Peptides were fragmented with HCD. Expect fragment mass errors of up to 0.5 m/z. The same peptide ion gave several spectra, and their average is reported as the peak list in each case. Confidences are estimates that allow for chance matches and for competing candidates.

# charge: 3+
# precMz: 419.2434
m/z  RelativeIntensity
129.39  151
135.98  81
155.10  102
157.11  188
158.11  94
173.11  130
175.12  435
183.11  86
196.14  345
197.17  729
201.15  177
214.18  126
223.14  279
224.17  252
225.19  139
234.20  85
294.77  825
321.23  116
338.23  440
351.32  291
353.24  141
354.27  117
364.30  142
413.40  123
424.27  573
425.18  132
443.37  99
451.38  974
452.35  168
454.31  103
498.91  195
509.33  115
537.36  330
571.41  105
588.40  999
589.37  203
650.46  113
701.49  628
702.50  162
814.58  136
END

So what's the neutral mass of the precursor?
1254.708 Da, calculated as (m/z − 1.00728) × 3.

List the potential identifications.
  QLEAILHIYR (confident)

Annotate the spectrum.
175.12 y1
338.23 y2
451.38 y3
588.40 y4
294.77 y4^2+
701.49 y5
351.32 y5^2+
814.58 y6
443.37 y7^2+
321.23 y2-NH3
571.41 y4-NH3
498.91 y8-H2O^2+
353.24 b3-H2O
424.27 b4-H2O
537.36 b5-H2O
650.46 b6-H2O
214.18 a2
413.40 prec-H2O^3+
425.18 b4-H2O isotope
452.35 y3 isotope
589.37 y4 isotope
702.50 y5 isotope

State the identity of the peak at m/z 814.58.
m/z 814.58 is labelled y6, which refers to the last 6 residues (ILHIYR), charge 1+.